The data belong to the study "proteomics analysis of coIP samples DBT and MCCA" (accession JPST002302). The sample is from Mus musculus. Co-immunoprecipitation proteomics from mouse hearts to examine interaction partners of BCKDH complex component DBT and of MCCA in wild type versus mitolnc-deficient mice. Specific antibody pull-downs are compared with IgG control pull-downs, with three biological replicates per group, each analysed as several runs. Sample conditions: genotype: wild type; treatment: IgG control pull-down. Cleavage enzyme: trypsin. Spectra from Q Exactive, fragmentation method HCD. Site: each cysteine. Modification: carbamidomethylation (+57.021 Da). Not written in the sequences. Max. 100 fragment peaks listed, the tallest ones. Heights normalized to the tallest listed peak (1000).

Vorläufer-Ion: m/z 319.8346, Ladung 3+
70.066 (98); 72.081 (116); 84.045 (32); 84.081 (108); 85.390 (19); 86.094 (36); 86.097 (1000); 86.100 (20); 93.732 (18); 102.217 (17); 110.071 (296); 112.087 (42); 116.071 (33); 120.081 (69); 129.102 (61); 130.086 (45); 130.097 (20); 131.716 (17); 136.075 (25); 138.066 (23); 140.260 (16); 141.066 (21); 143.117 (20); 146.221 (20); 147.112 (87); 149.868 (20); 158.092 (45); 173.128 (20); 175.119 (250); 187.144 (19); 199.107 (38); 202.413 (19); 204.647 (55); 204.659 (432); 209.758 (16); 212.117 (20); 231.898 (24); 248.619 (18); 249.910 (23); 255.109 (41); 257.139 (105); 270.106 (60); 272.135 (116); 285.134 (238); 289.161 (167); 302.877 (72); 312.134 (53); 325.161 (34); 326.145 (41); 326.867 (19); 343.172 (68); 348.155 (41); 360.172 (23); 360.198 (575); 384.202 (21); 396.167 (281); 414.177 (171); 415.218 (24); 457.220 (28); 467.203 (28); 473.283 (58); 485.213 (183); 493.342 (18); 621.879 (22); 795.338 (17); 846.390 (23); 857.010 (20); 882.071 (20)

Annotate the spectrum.
y1 (175.119), y2 (289.161), y3 (360.198), y4 (473.283), b2 (285.134), b3 (414.177), b4 (485.213), y1-NH3 (158.092), y2-NH3 (272.135), y3-NH3 (343.172), b3-H2O (396.167), b4-H2O (467.203), a2 (257.139), a4 (457.220), int FEA (348.155), E-H2O immonium (84.045), L/I immonium (86.097), H immonium (110.071), R-NH3 immonium (112.087), F immonium (120.081)

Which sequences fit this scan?
HFEALANR - very high, 99%

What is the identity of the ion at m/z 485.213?
It is b4 at m/z 485.213: the first 4 residues (HFEA), charge 1+.

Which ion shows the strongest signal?
The peak at m/z 86.097 is L/I immonium: the immonium ion of leucine or isoleucine.

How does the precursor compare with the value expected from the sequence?
Since the calculated m/z is 319.8349, the error works out to -0.9 ppm.

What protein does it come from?
Protein transport protein Sec23A (Sec23a, Q01405), residues 330 to 337.